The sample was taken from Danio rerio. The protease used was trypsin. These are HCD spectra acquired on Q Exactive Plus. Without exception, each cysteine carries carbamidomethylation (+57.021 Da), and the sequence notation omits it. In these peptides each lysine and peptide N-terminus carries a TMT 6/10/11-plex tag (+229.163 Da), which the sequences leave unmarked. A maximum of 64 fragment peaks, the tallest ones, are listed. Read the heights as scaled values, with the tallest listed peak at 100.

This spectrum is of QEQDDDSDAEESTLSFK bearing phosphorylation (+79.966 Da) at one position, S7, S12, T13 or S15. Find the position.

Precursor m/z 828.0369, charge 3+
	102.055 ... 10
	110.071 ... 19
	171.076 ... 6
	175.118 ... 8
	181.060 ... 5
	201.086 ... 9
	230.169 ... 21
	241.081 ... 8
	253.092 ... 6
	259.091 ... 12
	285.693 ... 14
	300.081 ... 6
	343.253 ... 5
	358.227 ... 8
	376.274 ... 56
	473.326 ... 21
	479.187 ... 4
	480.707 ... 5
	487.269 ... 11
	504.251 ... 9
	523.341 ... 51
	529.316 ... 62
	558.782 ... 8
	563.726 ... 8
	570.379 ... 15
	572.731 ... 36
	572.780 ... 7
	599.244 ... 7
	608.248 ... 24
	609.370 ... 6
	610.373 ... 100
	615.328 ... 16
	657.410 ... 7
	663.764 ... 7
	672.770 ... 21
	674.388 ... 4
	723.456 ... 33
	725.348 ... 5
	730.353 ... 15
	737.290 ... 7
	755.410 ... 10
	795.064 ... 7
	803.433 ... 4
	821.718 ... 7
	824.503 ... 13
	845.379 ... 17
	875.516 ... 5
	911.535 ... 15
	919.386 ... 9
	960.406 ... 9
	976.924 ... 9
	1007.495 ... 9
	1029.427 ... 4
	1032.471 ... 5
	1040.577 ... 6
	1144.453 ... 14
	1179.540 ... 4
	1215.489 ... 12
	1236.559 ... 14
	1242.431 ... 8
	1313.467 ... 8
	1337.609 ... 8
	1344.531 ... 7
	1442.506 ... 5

Site = S7; peptide = QEQDDDS(ph)DAEESTLSFK. Ion evidence (y6 at 911.535, b8 at 1242.431 and b9 at 1313.467) fits S7, not S12. The observation of y5 at 824.503, y6 at 911.535 and b8 at 1242.431 is consistent with S7 and inconsistent with T13. It is S7, and not S15, that fits y3 at 610.373, y4 at 723.456 and y6 at 911.535.

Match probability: 99%
Peaks accounted for: imm. E = 102.06 | internal AE = 201.09 | intact tag = 230.17 | internal EE-H2O = 241.08 | internal EE = 259.09 | b1 = 358.23 | y1 = 376.27 | b2 = 487.27 | y2 = 523.34 | y3 = 610.37 | b3 = 615.33 | y4 = 723.46 | b4 = 730.35 | y5 = 824.50 | b5 = 845.38 | y6 = 911.54 | b6 = 960.41 | b7-H3PO4 = 1029.43 | y7 = 1040.58 | b8-H3PO4 = 1144.45 | b9-H3PO4 = 1215.49 | b8 = 1242.43 | b9 = 1313.47 | b10-H3PO4 = 1344.53 | b10 = 1442.51